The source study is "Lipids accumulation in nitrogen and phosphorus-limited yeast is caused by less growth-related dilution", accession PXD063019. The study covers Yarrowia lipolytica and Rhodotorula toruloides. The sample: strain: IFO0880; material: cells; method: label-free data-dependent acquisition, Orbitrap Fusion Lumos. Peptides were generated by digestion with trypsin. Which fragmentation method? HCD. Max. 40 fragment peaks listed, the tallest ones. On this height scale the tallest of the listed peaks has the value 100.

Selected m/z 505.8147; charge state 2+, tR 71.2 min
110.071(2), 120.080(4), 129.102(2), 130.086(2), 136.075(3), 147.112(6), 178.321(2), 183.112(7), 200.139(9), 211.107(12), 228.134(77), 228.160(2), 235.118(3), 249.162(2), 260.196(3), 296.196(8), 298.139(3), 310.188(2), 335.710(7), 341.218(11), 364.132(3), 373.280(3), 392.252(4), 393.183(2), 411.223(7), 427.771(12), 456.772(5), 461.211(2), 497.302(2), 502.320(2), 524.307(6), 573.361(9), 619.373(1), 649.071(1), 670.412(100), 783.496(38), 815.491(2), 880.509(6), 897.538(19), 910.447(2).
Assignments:
670.412 y6
228.134 b2
783.496 y7
897.538 y8
211.107 b2-NH3
341.218 b3
573.361 y5
200.139 a2
411.223 int. LPAE
335.710 y6++
524.307 int. PAELL
880.509 y8-NH3
147.112 y1
392.252 y7++
373.280 y3
260.196 y2
298.139 int. PAE
502.320 y4
497.302 precursor-NH3++
129.102 y1-H2O
130.086 y1-NH3
ID: LNLPAELLK
How sure: 99%
Calculated monoisotopic mass: 1009.6172 Da
Precursor mass error: -2.3 ppm
Share of listed intensity explained: 84%
Cleavages seen: 8 of 8
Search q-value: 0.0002
Residues the ladder does not order: none